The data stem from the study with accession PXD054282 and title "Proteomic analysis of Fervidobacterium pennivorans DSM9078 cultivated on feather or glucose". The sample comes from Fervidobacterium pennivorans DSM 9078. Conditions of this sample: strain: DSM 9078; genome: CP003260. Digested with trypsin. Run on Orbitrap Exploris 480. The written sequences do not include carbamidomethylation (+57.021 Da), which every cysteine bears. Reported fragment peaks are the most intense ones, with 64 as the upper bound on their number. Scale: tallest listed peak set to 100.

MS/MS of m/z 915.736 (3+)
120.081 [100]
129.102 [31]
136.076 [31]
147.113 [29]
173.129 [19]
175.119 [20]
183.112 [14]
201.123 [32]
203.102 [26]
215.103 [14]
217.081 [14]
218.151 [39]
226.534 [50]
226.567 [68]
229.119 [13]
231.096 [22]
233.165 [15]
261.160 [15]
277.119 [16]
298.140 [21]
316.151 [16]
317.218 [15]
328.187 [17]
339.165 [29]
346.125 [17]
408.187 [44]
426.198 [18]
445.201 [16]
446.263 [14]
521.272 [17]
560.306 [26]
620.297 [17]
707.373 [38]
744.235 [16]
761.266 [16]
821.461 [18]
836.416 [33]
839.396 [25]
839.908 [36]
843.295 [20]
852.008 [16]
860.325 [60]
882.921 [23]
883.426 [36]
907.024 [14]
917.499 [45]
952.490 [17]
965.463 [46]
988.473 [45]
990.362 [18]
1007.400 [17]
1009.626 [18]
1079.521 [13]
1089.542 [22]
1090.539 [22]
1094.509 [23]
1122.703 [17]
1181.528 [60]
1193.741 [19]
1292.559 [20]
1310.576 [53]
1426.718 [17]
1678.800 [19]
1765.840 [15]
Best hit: TEDEDGNVFLDSIESEEEFNEVAK (prob. 0.99)
Modified residues: none
Molecular formula: C116H173N27O50
Share of listed intensity explained: 52%
Bond coverage: 16 of 23
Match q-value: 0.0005
Taxon: Fervidobacterium pennivorans
Observed mass: 2744.186 Da
Residues whose order the peaks leave open: T1-E2, E4-N7, L10-I13
Ion assignments: 120.081 imm. F, 129.102 y1-H2O, 147.113 y1, 201.123 y2-NH3, 203.102 a2, 217.081 ES internal, 218.151 y2, 229.119 LD internal, 231.096 b2, 233.165 FL-CO internal, 261.160 FL internal, 277.119 EF internal, 298.140 LDS-H2O internal, 316.151 LDS internal, 317.218 y3, 346.125 b3, 446.263 y4, 560.306 y5, 707.373 y6, 744.235 b7-NH3, 761.266 b7, 836.416 y7, 843.295 b8-NH3, 860.325 b8, 965.463 y8, 990.362 b9-NH3, 1007.400 b9, 1094.509 y9, 1181.528 y10, 1292.559 y11-H2O, 1310.576 y11